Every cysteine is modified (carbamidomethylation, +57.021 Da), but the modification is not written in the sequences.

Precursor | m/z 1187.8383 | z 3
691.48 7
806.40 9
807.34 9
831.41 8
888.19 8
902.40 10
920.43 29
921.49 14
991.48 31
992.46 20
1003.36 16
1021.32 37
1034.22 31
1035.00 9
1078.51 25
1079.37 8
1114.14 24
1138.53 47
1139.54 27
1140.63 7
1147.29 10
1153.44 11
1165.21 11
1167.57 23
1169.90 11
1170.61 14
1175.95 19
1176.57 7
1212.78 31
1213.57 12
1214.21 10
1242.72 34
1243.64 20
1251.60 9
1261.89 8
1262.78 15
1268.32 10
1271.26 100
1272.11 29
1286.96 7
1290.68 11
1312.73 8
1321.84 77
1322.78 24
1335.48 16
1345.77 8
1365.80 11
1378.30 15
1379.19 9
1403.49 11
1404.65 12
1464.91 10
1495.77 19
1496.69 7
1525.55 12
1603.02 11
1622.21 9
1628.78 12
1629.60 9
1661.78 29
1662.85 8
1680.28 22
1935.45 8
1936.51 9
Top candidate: MEGPTCMITGPCCPNDIDFNIFGQDGTTEVGK
ID confidence: 90%
Other candidates: none
Modifications: only the fixed ones
Mass error: -2.7 ppm
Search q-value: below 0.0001
Neutral mass: 3560.493 Da
Residues whose order the peaks leave open: M1-M7, P11-C12, P14-F19, G23-Q24, T27-K32
Identified fragments:
691.48 → y7
806.40 → y8
991.48 → y10
1138.53 → y11
1251.60 → y12
1365.80 → y13
1034.22 → y19 2+
1114.14 → y20 2+
1242.72 → y22 2+
1271.26 → y23 2+
1321.84 → y24 2+
1378.30 → y25 2+
920.43 → b8
1021.32 → b9
1078.51 → b10
1335.48 → b12
1212.78 → b21 2+
1464.91 → b26 2+
1312.73 → y24-H2O 2+
1003.36 → b9-H2O
902.40 → b8-H2O or b16-H2O 2+
1495.77 → y14-NH3 or b13
921.49 → b8 M+1
992.46 → y10 M+1
1079.37 → b10 M+1
1139.54 → y11 M+1

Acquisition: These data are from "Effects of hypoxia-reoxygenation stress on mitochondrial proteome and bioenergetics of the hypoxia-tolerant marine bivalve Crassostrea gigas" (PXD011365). The origin of the sample is Magallana gigas. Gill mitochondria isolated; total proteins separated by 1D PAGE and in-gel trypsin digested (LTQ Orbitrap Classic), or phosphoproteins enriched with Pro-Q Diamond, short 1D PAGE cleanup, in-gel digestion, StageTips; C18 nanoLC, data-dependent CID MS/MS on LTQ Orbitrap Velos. Sample conditions: material: gill mitochondria; extract: phosphoprotein-enriched mitochondrial proteins. The protein sample was treated with trypsin for digestion. MS2 resolution: low (0.5 m/z tolerance).